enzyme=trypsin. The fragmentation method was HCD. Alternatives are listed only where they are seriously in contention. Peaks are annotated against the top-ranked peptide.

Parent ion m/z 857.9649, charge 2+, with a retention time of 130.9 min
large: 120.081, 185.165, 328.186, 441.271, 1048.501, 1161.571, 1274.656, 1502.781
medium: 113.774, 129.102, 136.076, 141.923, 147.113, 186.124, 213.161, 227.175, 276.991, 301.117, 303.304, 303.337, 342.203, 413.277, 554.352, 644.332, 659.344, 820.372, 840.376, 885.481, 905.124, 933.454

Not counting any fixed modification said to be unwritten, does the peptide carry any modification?
No modification to report.

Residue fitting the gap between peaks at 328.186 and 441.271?
The gap is 113.085, which matches leucine or isoleucine (L/I), residue mass 113.084.

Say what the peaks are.
820.37 = y7, 933.45 = y8, 1048.50 = y9, 1161.57 = y10, 1274.66 = y11, 1502.78 = y13, 213.16 = b2, 328.19 = b3, 441.27 = b4, 554.35 = b5, 185.17 = a2, 413.28 = a4, 227.18 = int. LL, 342.20 = int. IDL

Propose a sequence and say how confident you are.
- VIDLLLDIENSSLDR (prob. 0.99)